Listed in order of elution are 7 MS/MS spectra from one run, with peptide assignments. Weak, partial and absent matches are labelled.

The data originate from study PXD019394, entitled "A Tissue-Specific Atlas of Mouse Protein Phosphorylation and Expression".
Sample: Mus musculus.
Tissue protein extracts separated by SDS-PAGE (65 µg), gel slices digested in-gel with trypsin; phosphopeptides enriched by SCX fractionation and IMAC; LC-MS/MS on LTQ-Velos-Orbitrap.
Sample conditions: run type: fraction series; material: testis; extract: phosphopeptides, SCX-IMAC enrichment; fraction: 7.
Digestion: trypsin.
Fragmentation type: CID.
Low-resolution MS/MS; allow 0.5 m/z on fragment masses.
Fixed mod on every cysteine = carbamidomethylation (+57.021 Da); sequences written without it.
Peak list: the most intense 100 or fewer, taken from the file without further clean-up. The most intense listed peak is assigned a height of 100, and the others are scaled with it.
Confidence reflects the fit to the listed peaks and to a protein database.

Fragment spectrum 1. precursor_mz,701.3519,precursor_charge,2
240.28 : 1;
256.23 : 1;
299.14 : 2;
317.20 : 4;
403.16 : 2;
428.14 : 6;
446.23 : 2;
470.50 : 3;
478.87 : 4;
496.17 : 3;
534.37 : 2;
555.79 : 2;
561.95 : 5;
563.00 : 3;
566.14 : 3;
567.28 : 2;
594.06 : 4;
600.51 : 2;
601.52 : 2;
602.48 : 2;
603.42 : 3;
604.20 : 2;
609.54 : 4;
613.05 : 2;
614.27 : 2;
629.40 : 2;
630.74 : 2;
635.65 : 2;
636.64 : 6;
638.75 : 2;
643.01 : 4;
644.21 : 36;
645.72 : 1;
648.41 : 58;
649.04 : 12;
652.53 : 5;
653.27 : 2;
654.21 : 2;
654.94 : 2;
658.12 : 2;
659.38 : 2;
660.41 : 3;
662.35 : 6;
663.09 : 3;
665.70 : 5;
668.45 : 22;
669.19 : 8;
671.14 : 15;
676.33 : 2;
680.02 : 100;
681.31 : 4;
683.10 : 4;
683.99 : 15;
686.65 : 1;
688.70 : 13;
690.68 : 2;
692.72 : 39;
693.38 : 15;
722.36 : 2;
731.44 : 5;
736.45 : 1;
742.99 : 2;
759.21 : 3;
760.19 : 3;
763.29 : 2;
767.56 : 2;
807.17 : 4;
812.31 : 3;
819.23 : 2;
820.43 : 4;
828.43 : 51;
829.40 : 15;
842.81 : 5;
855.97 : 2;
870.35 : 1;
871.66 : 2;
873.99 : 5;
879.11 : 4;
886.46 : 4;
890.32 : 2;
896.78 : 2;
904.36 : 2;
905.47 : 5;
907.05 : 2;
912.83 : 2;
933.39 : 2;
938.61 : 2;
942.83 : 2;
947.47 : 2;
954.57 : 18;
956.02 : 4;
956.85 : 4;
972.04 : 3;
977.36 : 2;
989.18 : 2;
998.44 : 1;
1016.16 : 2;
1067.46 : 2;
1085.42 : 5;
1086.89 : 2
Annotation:
- y7, 731.44
- y8, 828.43
- b6, 671.14
- p-H2O^2, 692.72
- y8 iso1, 829.40
Likeliest peptide: (carb)-TATEKPGVEEAAR
Confidence: very likely
Protein's organism: Mus musculus

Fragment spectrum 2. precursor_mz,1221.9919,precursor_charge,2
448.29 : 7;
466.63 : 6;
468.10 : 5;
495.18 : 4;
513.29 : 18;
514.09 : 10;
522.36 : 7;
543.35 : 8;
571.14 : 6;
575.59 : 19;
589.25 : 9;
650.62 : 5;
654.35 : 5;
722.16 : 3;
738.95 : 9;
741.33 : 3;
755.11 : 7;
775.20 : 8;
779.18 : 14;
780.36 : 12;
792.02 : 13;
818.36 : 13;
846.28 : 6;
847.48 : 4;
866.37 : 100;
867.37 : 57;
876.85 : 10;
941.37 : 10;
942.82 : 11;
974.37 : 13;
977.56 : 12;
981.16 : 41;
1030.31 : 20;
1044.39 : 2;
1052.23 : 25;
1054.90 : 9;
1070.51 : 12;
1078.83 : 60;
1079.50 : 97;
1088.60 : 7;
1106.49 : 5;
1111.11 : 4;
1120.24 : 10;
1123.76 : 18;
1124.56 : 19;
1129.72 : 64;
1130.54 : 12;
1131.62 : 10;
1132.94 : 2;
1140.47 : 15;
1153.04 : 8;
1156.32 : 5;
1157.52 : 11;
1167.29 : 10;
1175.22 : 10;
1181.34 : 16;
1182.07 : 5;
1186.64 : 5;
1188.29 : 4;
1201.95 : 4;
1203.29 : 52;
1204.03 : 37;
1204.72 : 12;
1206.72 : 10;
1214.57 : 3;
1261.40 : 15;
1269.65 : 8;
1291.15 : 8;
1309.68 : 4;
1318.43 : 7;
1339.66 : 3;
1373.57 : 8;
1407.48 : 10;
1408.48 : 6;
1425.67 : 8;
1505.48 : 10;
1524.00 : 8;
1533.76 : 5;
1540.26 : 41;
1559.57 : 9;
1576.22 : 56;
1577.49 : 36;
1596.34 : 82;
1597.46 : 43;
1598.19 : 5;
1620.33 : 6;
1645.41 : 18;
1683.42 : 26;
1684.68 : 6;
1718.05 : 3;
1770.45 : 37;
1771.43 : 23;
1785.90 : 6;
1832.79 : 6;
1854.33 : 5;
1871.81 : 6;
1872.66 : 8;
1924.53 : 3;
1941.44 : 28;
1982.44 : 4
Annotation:
- y5, 722.16
- y6, 779.18
- y8, 981.16
- y9, 1052.23
- y10, 1181.34
- y14, 1596.34
- y15, 1683.42
- y16, 1770.45
- y19^2, 1030.31
- y20^2, 1078.83
- y21^2, 1129.72
- b6, 571.14
- b9, 846.28
- b13, 1261.40
- y16-H2O^2, 876.85
- y21-H2O^2, 1120.24
- b12-H2O, 1156.32
- b17-H2O, 1645.41
- y14 iso1, 1597.46
- y16 iso1, 1771.43
Likeliest peptide: SPTPSTTSSPCASEADSGEEECR as its M+1 isotope
Confidence: near certain
Protein's organism: Mus musculus

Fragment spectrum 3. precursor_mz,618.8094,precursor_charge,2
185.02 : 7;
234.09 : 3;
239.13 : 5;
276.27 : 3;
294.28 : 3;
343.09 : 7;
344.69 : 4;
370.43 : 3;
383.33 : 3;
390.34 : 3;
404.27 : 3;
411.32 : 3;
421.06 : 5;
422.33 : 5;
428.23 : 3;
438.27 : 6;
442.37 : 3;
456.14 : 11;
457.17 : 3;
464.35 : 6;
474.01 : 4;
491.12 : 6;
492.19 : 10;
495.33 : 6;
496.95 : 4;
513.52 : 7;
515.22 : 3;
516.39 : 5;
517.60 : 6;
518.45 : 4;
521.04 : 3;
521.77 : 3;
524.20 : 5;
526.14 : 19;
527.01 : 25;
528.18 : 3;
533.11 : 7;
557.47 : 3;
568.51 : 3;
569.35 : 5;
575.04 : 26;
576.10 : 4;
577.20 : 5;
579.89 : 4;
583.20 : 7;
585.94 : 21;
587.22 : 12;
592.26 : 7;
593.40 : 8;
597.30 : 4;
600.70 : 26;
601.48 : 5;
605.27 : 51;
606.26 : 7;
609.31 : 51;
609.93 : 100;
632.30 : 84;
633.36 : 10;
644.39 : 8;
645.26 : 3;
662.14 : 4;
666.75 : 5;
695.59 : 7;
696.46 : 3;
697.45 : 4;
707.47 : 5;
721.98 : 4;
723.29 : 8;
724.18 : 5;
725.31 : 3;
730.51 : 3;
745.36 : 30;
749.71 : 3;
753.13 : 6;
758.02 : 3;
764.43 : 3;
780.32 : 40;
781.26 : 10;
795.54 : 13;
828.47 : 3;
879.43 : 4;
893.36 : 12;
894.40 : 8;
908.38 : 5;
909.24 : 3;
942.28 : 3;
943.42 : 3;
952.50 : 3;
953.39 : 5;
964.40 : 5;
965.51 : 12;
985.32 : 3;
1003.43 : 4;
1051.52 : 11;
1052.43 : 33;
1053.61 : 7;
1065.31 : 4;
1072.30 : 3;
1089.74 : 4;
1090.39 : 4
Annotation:
- y2, 276.27
- y4, 492.19
- y5, 593.40
- y7, 781.26
- y8, 894.40
- y10, 1052.43
- y10^2, 527.01
- b2, 185.02
- b4, 343.09
- b5, 456.14
- b7, 644.39
- b8, 745.36
- b11, 1090.39
- b5-H2O, 438.27
- b6-H2O, 495.33
- b9-H2O, 828.47
- b10-H2O, 943.42
- a5, 428.23
- p-H2O^2, 609.93
- b5 iso1, 457.17
- b7 iso1, 645.26
- y10 iso1, 1053.61
Likeliest peptide: ALGTLGMTTN(deam)EK
Confidence: very likely
Lower-ranked matches: ALGTLGMTTNEK as its M+1 isotope [long shot]
Protein's organism: Mus musculus

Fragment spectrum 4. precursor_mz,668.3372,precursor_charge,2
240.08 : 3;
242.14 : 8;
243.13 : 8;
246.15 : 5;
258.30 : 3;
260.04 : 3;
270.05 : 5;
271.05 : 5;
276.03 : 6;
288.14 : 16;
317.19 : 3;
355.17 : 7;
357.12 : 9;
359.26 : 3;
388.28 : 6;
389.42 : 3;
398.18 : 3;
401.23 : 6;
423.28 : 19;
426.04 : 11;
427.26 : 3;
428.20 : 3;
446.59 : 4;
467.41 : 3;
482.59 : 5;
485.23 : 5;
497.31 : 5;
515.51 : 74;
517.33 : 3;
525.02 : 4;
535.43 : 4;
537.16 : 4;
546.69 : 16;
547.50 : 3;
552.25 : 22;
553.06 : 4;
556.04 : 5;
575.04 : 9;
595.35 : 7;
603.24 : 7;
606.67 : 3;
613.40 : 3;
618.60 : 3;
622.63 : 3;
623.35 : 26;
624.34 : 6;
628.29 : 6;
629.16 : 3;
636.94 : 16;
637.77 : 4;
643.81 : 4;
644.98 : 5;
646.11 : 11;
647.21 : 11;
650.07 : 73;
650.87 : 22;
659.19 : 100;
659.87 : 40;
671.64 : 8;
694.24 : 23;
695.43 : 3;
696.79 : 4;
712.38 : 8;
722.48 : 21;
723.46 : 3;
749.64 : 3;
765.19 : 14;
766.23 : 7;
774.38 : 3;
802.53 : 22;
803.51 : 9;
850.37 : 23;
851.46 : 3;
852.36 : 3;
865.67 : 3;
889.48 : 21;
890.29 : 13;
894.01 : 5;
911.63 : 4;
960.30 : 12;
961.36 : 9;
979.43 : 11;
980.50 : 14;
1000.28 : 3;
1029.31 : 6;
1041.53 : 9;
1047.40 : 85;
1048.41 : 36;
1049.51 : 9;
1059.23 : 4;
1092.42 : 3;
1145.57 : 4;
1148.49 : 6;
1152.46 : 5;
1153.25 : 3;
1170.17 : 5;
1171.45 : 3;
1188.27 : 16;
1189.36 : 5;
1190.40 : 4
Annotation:
- y2, 276.03
- y3, 423.28
- y4, 552.25
- y5, 623.35
- y6, 722.48
- y7, 850.37
- y7^2, 426.04
- y8, 979.43
- b2, 243.13
- b4, 485.23
- b5, 613.40
- b6, 712.38
- b4-H2O, 467.41
- b5-H2O, 595.35
- b6-H2O, 694.24
- b9-H2O, 1041.53
- p-H2O^2, 659.19
- y4 iso1, 553.06
- y5 iso1, 624.34
- y6 iso1, 723.46
- y7 iso1, 851.46
Likeliest peptide: ELLEQVAEFEK as its M+1 isotope
Confidence: very likely
Protein's organism: Mus musculus

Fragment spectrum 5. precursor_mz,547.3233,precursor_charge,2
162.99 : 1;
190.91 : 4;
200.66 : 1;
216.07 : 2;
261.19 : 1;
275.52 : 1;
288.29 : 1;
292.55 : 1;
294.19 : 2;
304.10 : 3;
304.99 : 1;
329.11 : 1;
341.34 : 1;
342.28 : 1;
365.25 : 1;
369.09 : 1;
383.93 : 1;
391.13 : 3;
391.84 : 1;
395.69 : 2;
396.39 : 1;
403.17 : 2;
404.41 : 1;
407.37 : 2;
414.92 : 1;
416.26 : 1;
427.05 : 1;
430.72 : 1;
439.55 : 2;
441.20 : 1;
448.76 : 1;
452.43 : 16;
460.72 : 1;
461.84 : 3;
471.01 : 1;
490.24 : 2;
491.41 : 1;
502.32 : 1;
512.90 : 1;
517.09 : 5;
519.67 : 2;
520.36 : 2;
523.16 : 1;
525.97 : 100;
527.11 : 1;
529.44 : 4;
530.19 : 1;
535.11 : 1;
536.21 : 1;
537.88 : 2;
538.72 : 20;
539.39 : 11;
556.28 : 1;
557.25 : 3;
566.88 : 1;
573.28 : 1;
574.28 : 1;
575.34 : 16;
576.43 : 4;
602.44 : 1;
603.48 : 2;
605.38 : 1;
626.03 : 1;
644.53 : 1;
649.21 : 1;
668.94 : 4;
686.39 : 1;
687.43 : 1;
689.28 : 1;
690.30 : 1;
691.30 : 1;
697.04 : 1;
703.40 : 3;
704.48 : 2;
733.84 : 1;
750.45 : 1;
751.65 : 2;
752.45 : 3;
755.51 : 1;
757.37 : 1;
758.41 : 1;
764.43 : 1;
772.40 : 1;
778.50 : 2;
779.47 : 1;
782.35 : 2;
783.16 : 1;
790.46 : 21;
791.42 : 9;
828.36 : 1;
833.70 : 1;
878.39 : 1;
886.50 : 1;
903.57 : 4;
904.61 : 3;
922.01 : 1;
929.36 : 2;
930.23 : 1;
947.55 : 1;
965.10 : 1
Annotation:
- y5, 575.34
- y6, 703.40
- y7, 790.46
- y7^2, 395.69
- y8, 903.57
- y8^2, 452.43
- b1, 190.91
- b2, 304.10
- b3, 391.13
- y5-H2O, 557.25
- y5 iso1, 576.43
- y7 iso1, 791.42
Likeliest peptide: (carb)-FLSKPIFAK
Confidence: likely

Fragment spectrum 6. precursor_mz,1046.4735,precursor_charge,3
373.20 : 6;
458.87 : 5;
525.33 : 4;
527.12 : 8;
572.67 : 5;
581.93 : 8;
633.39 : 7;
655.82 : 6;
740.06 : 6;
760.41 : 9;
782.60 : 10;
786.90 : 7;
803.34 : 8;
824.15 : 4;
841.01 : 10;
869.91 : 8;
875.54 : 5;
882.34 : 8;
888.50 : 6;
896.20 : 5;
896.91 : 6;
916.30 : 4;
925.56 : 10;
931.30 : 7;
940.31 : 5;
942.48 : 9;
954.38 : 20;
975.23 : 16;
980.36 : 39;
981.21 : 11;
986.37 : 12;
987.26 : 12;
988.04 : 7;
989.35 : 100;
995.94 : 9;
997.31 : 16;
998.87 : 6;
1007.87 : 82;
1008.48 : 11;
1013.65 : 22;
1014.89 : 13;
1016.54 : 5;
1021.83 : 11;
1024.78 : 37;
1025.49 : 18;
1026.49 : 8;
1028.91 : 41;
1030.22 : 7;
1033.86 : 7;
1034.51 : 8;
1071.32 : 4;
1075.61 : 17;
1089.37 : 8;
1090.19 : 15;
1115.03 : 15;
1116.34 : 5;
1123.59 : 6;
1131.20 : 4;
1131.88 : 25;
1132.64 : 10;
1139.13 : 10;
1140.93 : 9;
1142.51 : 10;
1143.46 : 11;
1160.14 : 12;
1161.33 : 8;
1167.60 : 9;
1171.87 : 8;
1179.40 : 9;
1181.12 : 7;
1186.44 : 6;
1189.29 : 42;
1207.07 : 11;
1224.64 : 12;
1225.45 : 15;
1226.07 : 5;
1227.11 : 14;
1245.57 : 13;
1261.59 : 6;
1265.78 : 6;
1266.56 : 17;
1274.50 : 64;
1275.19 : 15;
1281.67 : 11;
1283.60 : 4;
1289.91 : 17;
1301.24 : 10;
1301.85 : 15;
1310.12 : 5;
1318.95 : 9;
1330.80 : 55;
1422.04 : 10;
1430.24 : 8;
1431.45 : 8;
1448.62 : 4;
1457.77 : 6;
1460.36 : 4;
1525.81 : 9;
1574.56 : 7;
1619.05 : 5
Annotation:
- y7, 942.48
- y10^2, 655.82
- y16^2, 989.35
- y17^2, 1024.78
- y18^2, 1075.61
- y19^2, 1131.88
- y20^2, 1189.29
- y22^2, 1274.50
- y23^2, 1330.80
- b7, 760.41
- b8, 875.54
- y3-NH3, 373.20
- y16-H3PO4^2, 940.31
- y16-H2O^2, 980.36
- b23-H3PO4^2, 1261.59
- b25-H2O^2, 1430.24
Likeliest peptide: LYSLLGIDLTAPSNN(deam)S(ph)SPRDS(ph)PCKENK
Confidence: long shot
Lower-ranked matches: LYSLLGIDLTAPSN(deam)NS(ph)SPRDS(ph)PCKENK [long shot]; LYSLLGIDLTAPSNNS(ph)SPRDS(ph)PCKEN(deam)K [long shot]; LYSLLGIDLTAPSNNSS(ph)PRDS(ph)PCKENK as its M+1 isotope [long shot]
Protein's organism: Mus musculus

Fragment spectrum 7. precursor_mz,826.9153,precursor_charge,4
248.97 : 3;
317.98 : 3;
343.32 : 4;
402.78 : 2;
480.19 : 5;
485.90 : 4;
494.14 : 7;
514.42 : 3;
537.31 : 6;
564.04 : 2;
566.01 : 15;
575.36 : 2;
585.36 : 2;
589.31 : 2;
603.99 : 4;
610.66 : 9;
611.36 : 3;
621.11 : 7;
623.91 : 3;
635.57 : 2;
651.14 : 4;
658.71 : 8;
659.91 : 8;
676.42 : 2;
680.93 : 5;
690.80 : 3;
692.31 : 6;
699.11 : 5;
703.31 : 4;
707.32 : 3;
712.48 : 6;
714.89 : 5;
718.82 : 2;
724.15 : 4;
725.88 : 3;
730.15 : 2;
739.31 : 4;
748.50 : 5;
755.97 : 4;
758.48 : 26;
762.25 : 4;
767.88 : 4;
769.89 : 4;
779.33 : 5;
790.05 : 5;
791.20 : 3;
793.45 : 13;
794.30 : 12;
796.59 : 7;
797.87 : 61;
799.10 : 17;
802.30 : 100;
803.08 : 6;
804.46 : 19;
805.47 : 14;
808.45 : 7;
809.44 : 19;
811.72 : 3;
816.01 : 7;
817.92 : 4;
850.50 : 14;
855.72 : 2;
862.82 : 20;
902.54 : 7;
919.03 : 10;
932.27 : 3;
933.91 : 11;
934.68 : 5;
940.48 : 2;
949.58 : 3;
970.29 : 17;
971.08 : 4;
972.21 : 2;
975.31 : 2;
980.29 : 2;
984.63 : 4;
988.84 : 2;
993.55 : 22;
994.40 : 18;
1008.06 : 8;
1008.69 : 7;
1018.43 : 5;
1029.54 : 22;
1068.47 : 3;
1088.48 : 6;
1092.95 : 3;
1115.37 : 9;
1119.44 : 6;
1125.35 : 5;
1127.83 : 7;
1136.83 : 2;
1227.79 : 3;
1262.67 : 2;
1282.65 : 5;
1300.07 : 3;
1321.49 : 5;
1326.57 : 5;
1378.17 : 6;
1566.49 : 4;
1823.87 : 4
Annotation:
- y6, 707.32
- y7, 804.46
- y9, 1068.47
- y18^2, 993.55
- y21^3, 758.48
- y27^3, 970.29
- b10, 1119.44
- y9-H3PO4^2, 485.90
- y17-H2O^2, 919.03
- b7-H3PO4, 692.31
- y5 or b12-H3PO4^2, 610.66
- y24^3 or y16-NH3^2, 862.82
- p-H3PO4^4, 802.30
Likeliest peptide: NS(ph)NPIIAELSQAMNSGTVLSKPS(ph)PPLPPKR as its M+1 isotope
Confidence: very likely
Lower-ranked matches: NS(ph)NPIIAELSQAMNSGTVLS(ph)KPSPPLPPKR as its M+1 isotope [long shot]
Protein's organism: Mus musculus